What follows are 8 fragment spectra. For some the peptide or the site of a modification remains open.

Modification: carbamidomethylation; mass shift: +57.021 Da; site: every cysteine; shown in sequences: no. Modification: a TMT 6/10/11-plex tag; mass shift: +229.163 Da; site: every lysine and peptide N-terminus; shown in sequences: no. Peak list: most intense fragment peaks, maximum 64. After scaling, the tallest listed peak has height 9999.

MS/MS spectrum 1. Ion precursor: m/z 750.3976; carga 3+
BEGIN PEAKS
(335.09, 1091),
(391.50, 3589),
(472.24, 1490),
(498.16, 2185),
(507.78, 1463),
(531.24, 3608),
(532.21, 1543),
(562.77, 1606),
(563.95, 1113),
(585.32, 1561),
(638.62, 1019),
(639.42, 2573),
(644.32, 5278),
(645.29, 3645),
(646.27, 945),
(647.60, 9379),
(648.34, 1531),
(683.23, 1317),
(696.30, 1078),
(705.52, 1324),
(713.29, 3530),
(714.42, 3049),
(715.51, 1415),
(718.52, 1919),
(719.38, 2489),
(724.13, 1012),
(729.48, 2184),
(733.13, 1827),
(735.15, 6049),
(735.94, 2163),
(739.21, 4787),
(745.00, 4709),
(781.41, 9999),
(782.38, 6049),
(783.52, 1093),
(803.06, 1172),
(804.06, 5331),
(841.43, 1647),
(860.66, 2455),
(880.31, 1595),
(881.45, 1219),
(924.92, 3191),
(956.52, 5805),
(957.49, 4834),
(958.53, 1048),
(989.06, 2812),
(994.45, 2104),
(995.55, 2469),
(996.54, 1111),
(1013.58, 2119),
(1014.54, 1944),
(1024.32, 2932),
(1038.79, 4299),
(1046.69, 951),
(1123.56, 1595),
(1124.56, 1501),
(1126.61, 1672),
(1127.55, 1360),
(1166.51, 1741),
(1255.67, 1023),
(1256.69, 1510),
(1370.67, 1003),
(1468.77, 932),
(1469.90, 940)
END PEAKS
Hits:
- QNLQQDGLENVHLEQVR [near certain, 99%]
Error: -2.4 ppm | Termini: one end was not made by the enzyme | Order not shown by the fragments: Q1-N2, N10-V11, Q15-R17
Fragment annotation: y6 = 781.41 | y11^2 = 647.60 | b11^2 = 735.15 | y6 isotope = 782.38 | b6 = 956.52 | y5 = 644.32 | y4 = 531.24 | b4 = 713.29 | b14^2 = 924.92 | b7-H2O = 995.55 | b7 = 1013.58 | y8 = 994.45 | b8 = 1126.61 | b5 = 841.43 | y9^2 = 562.77 | y9 = 1123.56 | b3 = 585.32 | y4 isotope = 532.21 | b2 = 472.24 | b8 isotope = 1127.55 | b7-H2O isotope = 996.54 | b9 = 1255.67 | b11 isotope = 1469.90 | b11 = 1468.77

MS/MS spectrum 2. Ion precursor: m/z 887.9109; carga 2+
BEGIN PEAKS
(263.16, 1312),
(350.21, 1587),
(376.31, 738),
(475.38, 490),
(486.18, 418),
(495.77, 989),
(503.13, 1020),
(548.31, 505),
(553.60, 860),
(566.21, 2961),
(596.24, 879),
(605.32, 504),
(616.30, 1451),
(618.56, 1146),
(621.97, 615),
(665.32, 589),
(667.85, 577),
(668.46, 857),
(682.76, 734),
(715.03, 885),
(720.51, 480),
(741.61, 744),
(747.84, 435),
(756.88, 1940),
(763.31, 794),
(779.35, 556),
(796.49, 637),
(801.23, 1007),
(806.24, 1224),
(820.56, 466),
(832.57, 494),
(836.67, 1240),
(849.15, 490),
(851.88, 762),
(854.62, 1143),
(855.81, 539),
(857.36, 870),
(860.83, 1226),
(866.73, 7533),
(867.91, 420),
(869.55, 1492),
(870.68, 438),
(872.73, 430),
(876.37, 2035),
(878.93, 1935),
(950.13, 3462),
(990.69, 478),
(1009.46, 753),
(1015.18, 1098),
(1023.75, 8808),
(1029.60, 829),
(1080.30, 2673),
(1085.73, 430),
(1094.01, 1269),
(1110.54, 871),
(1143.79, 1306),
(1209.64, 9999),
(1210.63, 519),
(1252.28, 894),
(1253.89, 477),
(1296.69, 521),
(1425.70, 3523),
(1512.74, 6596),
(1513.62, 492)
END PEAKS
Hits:
- GISCM[Oxidation]NTTVSESPF [likely, 80%]
- anything else [long shot, 20%]
Fragment annotation: b9 = 1209.64 | b12 = 1512.74 | b11 = 1425.70 | y5 = 566.21 | prec-H2O^2 = 878.93 | y3 = 350.21 | y2 = 263.16 | b8 = 1110.54 | b7 = 1009.46 | y6 = 665.32 | b10 = 1296.69 | b9 isotope = 1210.63 | y5-H2O = 548.31 | b12 isotope = 1513.62

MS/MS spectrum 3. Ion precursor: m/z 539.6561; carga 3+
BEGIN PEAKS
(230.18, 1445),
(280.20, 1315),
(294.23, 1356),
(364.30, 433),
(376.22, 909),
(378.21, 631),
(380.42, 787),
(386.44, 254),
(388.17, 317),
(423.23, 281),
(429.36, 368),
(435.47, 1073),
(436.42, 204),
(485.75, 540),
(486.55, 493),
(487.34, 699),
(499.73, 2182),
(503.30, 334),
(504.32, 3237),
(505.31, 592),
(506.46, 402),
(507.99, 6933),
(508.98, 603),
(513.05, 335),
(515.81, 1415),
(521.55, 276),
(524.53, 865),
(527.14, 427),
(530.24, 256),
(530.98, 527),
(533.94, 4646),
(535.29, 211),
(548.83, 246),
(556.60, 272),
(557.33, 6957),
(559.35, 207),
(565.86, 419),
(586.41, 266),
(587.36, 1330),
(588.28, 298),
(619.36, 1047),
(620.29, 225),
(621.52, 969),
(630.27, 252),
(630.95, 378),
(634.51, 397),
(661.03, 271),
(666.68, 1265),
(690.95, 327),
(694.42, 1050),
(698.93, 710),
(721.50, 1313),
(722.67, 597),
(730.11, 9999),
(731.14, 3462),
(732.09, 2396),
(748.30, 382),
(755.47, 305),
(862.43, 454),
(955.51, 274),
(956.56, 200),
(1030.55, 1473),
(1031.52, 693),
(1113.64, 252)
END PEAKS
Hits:
- KPANEDQK [near certain, 99%]
Error: -2.3 ppm | Protein match: 60 kDa heat shock protein, mitochondrial (Hspd1, P63039) | Protein positions: 455-462 | Termini: one end was not made by the enzyme | Order not shown by the fragments: P2-A3
Fragment annotation: b6^2 = 557.33 | prec-H2O^3 = 533.94 | y2 = 504.32 | b5^2 = 499.73 | y7 = 1030.55 | y7^2 = 515.81 | b1^2 = 294.23 | b1 = 587.36 | b4^2 = 435.47 | y3 = 619.36 | b7^2 = 621.52 | y1 = 376.22 | y2-NH3 = 487.34 | y7 isotope = 1031.52 | b3^2 = 378.21 | y2 isotope = 505.31 | y5 = 862.43 | y4 = 748.30 | b3 = 755.47 | b1 isotope = 588.28 | b6 = 1113.64 | y3 isotope = 620.29 | a1 = 559.35

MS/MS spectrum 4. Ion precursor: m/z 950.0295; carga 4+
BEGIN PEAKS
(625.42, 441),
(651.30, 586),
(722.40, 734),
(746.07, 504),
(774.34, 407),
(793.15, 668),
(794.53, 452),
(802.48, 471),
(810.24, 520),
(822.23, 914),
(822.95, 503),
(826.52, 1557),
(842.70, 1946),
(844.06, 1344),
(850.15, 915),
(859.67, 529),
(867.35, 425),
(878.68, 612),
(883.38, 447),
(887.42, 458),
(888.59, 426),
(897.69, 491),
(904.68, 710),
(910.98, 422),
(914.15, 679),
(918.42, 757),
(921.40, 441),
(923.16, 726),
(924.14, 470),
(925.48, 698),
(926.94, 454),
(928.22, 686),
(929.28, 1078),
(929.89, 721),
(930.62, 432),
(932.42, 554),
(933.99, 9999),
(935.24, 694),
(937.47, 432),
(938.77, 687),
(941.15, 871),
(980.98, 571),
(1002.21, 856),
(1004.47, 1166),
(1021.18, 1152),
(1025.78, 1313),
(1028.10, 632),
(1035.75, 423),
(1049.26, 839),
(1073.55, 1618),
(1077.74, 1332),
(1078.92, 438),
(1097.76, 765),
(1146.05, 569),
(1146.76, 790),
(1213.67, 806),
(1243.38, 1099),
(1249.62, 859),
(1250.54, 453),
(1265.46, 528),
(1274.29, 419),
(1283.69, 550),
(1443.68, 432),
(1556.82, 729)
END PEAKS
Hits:
- LLGNM[Oxidation]IVIVLGHHLGKEFTPCAQAAFQK as its M+1 isotope [toss-up, 45%]
- LLGN[Deamidated]M[Oxidation]IVIVLGHHLGKEFTPCAQAAFQK [toss-up, 40%]
- anything else [long shot, 15%]
Deamidation and a 13C precursor both add about 1 Da.
Fragment annotation, assuming the first: y15^2 = 1077.74 | b24^3 = 1025.78 | y14^2 = 1021.18 | y18^2 = 1243.38 | b19^3 = 850.15 | b13^2 = 822.23 | y9 = 1249.62 | b25^3 = 1049.26 | y4 = 722.40 | b14^2 = 878.68 | y3 = 651.30 | b6 = 887.42 | y9 isotope = 1250.54 | y6 = 921.40 | b19^2 = 1274.29 | b5 = 774.34

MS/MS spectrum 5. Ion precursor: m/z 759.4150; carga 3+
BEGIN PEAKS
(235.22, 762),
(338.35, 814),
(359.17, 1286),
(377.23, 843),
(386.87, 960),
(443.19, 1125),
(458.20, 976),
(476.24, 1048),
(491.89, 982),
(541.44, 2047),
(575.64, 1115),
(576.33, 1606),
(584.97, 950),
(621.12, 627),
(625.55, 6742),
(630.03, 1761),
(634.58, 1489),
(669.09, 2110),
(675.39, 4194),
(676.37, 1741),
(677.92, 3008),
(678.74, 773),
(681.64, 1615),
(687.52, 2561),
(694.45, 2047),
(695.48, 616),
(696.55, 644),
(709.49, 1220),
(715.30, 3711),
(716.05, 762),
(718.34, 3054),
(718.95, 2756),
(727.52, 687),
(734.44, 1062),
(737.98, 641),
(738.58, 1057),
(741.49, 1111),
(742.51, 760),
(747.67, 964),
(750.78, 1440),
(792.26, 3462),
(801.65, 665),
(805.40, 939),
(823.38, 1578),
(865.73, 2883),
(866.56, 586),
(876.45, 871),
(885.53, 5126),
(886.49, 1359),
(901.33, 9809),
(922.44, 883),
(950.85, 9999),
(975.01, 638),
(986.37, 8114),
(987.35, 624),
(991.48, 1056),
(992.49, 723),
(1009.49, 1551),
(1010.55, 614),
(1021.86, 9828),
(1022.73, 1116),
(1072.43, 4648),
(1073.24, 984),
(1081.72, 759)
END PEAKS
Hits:
- AQFVPLPVSVSVEFAVAATD [very likely, 90%]
Error: -3.1 ppm | Protein match: Alpha-2-HS-glycoprotein (AHSG, P12763) | Protein positions: 188-207 | Termini: one end was not made by the enzyme | Order not shown by the fragments: A1-F3, P5-L6, P7-V8, S9-V10
Fragment annotation: b16^2 = 950.85 | b18^2 = 1021.86 | b15^2 = 901.33 | b17^2 = 986.37 | b10-H2O^2 = 625.55 | b6 = 885.53 | b19^2 = 1072.43 | b4 = 675.39 | b13^2 = 792.26 | b12-H2O^2 = 718.34 | b11^2 = 677.92 | b14^2 = 865.73 | b11-H2O^2 = 669.09 | y7 = 694.45 | b3 = 576.33 | y8 = 823.38 | y10 = 1009.49 | b10^2 = 634.58 | b6 isotope = 886.49 | y4-H2O = 359.17 | y10-H2O = 991.48 | y5 = 476.24 | y5-H2O = 458.20 | y8-H2O = 805.40 | y9 = 922.44 | y4 = 377.23 | y2 = 235.22 | b8 = 1081.72 | y10-H2O isotope = 992.49 | b12^2 = 727.52 | y7 isotope = 695.48 | y10 isotope = 1010.55

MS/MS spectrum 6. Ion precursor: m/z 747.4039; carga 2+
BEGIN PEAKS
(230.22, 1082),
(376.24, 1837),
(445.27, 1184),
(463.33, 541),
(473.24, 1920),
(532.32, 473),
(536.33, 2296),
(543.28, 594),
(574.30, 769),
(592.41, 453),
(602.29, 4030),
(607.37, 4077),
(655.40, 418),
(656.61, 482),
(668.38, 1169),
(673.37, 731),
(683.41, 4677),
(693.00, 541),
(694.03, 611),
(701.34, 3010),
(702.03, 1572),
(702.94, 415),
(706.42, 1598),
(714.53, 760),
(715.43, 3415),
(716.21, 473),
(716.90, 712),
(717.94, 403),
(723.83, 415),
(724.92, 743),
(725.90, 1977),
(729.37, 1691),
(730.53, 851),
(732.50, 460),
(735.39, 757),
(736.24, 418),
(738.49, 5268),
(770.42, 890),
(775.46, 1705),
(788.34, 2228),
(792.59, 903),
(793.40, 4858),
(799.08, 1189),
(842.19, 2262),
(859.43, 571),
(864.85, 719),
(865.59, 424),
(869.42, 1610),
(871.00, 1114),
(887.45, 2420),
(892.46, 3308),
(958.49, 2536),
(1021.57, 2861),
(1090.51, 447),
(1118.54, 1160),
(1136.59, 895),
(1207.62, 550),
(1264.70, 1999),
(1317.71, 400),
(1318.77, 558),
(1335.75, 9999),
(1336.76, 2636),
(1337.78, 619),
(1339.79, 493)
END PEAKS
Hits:
- GGEEVSVACK [near certain, 99%]
Error: -1.9 ppm | Protein match: Alpha-2-HS-glycoprotein (Ahsg, P24090) | Protein positions: 239-248 | Termini: one end was not made by the enzyme | Order not shown by the fragments: G2-E3
Fragment annotation: prec-H2O^2 = 738.49 | y5 = 793.40 | b5-H2O = 683.41 | y3 = 607.37 | b4 = 602.29 | y6 = 892.46 | b5 = 701.34 | y7 = 1021.57 | b8 = 958.49 | b7 = 887.45 | y2 = 536.33 | b6 = 788.34 | b3 = 473.24 | y1 = 376.24 | y5-H2O = 775.46 | b7-H2O = 869.42 | y4 = 706.42 | a3 = 445.27 | b9 = 1118.54 | b6-H2O = 770.42 | a4 = 574.30 | a5 = 673.37 | a7 = 859.43 | y9 = 1207.62 | a9 = 1090.51

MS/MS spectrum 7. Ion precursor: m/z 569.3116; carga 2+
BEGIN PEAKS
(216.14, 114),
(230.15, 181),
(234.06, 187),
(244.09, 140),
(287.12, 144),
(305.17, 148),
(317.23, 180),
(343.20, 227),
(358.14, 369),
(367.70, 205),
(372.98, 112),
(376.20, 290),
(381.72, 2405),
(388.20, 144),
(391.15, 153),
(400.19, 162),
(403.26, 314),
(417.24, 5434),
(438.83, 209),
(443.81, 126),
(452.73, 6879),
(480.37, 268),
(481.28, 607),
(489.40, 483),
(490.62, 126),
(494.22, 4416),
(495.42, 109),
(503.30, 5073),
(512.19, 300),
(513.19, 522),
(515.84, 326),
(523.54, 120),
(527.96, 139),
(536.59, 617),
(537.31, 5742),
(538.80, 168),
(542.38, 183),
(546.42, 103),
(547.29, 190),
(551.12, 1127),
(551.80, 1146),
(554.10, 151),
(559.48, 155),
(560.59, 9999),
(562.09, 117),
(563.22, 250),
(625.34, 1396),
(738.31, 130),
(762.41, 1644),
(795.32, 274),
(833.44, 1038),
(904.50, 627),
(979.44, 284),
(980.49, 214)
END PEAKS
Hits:
- IGPQHAATN [near certain, 99%]
Error: -4.8 ppm | Protein match: Ras-related protein Rab-2A (Rab2a, P05712) | Protein positions: 187-195 | Termini: one end was not made by the enzyme | Order not shown by the fragments: G2-Q4
Fragment annotation: prec-H2O^2 = 560.59 | b7^2 = 452.73 | b6^2 = 417.24 | b8^2 = 503.30 | b5^2 = 381.72 | b5 = 762.41 | b4 = 625.34 | b6 = 833.44 | b7 = 904.50 | y5 = 513.19 | y4-H2O = 358.14 | y4 = 376.20 | y8 = 795.32 | b1 = 343.20

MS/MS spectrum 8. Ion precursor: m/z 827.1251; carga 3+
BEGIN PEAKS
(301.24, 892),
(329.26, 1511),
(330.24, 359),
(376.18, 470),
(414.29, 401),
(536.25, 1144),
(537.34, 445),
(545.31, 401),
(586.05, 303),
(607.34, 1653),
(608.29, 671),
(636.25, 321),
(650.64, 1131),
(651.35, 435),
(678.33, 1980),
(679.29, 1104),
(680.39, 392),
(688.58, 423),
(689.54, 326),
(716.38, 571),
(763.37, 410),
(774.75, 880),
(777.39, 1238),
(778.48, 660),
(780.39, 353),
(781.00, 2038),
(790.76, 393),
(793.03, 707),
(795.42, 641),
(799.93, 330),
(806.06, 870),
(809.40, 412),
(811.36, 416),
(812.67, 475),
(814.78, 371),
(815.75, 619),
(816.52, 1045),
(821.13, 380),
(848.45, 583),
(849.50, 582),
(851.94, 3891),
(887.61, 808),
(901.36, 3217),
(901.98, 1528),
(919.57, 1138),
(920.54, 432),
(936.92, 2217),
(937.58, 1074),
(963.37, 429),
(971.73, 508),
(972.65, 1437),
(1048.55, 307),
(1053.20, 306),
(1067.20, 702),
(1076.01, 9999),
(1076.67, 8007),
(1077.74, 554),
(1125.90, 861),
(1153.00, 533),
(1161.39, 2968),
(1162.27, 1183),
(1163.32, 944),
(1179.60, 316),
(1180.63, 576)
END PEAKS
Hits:
- VPQ[Deamidated]STKAEMEAAVAACK [toss-up, 50%]
- VPQSTKAEMEAAVAACK as its M+1 isotope [toss-up, 40%]
Deamidation and a 13C precursor both add about 1 Da.
Protein match: Methylmalonate-semialdehyde/malonate-semialdehyde dehydrogenase [acylating], mitochondrial (Aldh6a1, Q02253) | Protein positions: 71-87
Fragment annotation, assuming the first: y16^2 = 1076.01 | b12^2 = 851.94 | b13^2 = 901.36 | b14^2 = 936.92 | b10^2 = 781.00 | y4 = 678.33 | y3 = 607.34 | b1 = 329.26 | b15^2 = 972.65 | y5 = 777.39 | y2 = 536.25 | y7 or y13^2 = 919.57 | y4 isotope = 679.29 | b11^2 = 816.52 | a1 = 301.24 | y3 isotope = 608.29 | y5 isotope = 778.48 | y6 = 848.45 | b9^2 = 716.38 | y1 = 376.18 | y9 = 1179.60 | y8 = 1048.55

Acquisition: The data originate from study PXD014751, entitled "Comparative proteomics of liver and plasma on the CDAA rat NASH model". Sampled organism(s): Rattus norvegicus. Experimental condition: strain: Han Wistar (RjHan:WI); time: 12 weeks on diet; diet: CDAA and CSAA animals mixed in one TMT plex. The digest was prepared with trypsin. Instrument: Orbitrap Fusion Lumos; fragmentation: CID. MS2 resolution: low (0.5 m/z tolerance).